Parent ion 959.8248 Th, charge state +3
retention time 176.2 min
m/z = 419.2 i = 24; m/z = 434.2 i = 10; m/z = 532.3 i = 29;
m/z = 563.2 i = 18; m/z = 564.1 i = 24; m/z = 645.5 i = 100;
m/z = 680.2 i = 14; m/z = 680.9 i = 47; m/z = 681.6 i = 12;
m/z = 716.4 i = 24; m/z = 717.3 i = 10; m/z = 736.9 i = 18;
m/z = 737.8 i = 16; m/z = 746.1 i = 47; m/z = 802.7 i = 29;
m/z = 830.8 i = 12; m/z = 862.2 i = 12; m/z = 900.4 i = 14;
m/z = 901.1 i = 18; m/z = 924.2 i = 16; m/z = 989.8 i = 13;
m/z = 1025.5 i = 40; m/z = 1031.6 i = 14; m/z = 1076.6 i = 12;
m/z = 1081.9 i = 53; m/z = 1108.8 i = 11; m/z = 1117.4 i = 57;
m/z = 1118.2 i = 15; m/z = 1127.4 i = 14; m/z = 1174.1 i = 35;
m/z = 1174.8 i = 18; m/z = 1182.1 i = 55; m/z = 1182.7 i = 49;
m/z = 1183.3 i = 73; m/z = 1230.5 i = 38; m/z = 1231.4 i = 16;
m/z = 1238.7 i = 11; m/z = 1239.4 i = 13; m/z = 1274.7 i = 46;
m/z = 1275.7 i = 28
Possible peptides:
1. (tmt)-LMATN(deam)TTLGADNGIGDAMALAILEDR (possible, 55%)
2. (tmt)-LMATNTTLGADN(deam)GIGDAMALAILEDR (unlikely, 25%)
Positional isomers that this scan does not fully resolve.
Measured neutral mass: 2876.453 Da
Peaks accounted for (first sequence): 419.2 [y3], 532.3 [y4], 645.5 [y5], 716.4 [y6], 1031.6 [y9], 1274.7 [y12], 1076.6 [b8], 746.1 [b13 2+], 802.7 [b14 2+], 924.2 [b17 2+], 989.8 [b18 2+], 1025.5 [b19 2+], 1081.9 [b20 2+], 1117.4 [b21 2+], 1230.5 [b23 2+], 736.9 [b13-H2O 2+], 717.3 [y6 isotope], 1275.7 [y12 isotope]

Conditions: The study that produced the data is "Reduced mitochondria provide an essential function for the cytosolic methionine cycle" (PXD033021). Source species: Paratrimastix pyriformis. Sample details: material: cells; tmt channels: differential centrifugation subcellular fractions (LOPIT). The protein sample was treated with trypsin for digestion. Precursors were fragmented using CID; instrument: Orbitrap Fusion. Low-resolution MS/MS; allow 0.5 m/z on fragment masses.